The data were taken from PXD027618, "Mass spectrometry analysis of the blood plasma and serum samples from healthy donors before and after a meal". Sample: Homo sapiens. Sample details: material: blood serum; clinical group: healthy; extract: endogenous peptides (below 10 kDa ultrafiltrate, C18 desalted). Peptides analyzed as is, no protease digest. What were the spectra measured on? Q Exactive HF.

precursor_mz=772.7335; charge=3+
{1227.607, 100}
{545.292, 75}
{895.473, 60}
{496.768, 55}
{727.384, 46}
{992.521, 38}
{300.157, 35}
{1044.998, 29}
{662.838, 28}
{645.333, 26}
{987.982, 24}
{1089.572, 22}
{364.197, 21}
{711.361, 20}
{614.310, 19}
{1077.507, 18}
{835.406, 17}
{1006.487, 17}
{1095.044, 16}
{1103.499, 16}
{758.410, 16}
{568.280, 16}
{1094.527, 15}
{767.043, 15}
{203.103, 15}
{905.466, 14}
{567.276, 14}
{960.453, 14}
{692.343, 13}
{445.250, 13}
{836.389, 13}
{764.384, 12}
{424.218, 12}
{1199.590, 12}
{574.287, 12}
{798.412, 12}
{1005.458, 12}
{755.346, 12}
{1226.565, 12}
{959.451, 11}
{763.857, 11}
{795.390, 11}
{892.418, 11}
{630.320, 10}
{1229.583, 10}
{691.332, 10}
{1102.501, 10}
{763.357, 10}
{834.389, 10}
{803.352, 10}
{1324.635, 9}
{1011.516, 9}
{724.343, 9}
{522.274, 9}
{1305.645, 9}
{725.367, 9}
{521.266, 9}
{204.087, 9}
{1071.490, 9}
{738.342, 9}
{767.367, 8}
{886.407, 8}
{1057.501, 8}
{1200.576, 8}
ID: KVNPFRPGDSEPPPAPGAQRAQ
Estimated confidence: fairly confident
Could also be: -
Bonds covered: 10 of 21
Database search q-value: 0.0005
Taxon: Homo sapiens
Neutral mass: 2315.179 Da
Order not shown by the fragments: P4-D9, S10-E11, G17-Q22
Explained peaks: y7²⁺ = 364.197 | y10²⁺ = 496.768 | y11²⁺ = 545.292 | b11²⁺ = 614.310 | y6 = 630.320 | b12²⁺ = 662.838 | b13²⁺ = 711.361 | y7 = 727.384 | parent-NH3³⁺ = 767.043 | y8 = 798.412 | b16-NH3²⁺ = 835.406 | y9 = 895.473 | y19²⁺ = 987.982 | y10 = 992.521 | y20²⁺ = 1044.998 | y11 = 1089.572 | y21²⁺ = 1094.527 | b11 = 1227.607 | y13 = 1305.645